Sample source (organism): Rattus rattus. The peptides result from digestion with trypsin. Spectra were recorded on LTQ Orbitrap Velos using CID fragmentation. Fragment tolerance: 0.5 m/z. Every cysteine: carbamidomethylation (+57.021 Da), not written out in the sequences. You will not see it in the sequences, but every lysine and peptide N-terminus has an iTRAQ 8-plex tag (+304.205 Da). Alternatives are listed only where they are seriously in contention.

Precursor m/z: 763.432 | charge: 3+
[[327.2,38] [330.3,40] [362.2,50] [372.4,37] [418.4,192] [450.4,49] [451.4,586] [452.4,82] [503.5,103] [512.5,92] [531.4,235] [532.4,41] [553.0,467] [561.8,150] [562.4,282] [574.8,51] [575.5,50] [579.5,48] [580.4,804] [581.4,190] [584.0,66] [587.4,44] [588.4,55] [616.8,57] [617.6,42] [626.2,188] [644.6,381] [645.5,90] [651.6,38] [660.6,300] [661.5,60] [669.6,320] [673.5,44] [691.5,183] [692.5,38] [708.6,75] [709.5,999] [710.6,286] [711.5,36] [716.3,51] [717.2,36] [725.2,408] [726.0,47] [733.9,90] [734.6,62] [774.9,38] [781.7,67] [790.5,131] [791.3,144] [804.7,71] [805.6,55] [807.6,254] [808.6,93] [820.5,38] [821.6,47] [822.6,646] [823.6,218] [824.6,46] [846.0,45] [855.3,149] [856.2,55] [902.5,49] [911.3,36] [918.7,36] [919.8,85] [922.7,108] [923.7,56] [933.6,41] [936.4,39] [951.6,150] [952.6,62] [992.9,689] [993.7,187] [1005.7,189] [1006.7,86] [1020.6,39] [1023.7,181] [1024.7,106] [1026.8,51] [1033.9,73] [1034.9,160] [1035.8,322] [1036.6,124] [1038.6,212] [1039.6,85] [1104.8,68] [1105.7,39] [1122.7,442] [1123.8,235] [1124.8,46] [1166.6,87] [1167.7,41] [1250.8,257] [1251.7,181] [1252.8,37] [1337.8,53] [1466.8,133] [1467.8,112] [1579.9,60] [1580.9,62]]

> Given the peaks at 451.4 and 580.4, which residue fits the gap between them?
Spacing 129.0 -> glutamate (E), residue mass 129.0.

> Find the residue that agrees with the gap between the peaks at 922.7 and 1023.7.
That is a gap of 101.0, so it matches threonine (T) (residue mass 101.0).

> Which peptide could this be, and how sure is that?
LLLYDTVQSELEEK
Match probability: 99%

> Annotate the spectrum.
418.4 -> b(1) | 451.4 -> y(1) | 452.4 -> y(1) 13C | 503.5 -> a(2) | 512.5 -> b(6) 2+ | 531.4 -> b(2) | 532.4 -> b(2) 13C | 553.0 -> b(7)-H2O 2+ | 561.8 -> b(7) 2+ | 580.4 -> y(2) | 581.4 -> y(2) 13C | 584.0 -> y(7) 2+ | 626.2 -> b(8) 2+ | 644.6 -> b(3) | 645.5 -> b(3) 13C | 660.6 -> b(9)-H2O 2+ | 669.6 -> b(9) 2+ | 691.5 -> y(3)-H2O | 709.5 -> y(3) | 710.6 -> y(3) 13C | 725.2 -> b(10)-H2O 2+ | 733.9 -> b(10) 2+ | 790.5 -> b(11) 2+ | 804.7 -> y(4)-H2O | 807.6 -> b(4) | 808.6 -> b(4) 13C | 822.6 -> y(4) | 823.6 -> y(4) 13C | 855.3 -> b(12) 2+ | 919.8 -> b(13) 2+ | 922.7 -> b(5) | 923.7 -> b(5) 13C | 933.6 -> y(5)-H2O | 951.6 -> y(5) | 952.6 -> y(5) 13C | 1005.7 -> b(6)-H2O | 1006.7 -> b(6)-H2O 13C | 1020.6 -> y(6)-H2O | 1023.7 -> b(6) | 1024.7 -> b(6) 13C | 1038.6 -> y(6) | 1039.6 -> y(6) 13C | 1104.8 -> b(7)-H2O | 1105.7 -> b(7)-H2O 13C | 1122.7 -> b(7) | 1123.8 -> b(7) 13C | 1166.6 -> y(7) | 1167.7 -> y(7) 13C | 1250.8 -> b(8) | 1251.7 -> b(8) 13C | 1337.8 -> b(9) | 1466.8 -> b(10) | 1467.8 -> b(10) 13C | 1579.9 -> b(11) | 1580.9 -> b(11) 13C

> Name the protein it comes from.
Breast cancer metastasis-suppressor 1-like (Predicted), isoform CRA_b (Brms1l, B1WC78, Rattus norvegicus), residues 151 to 164.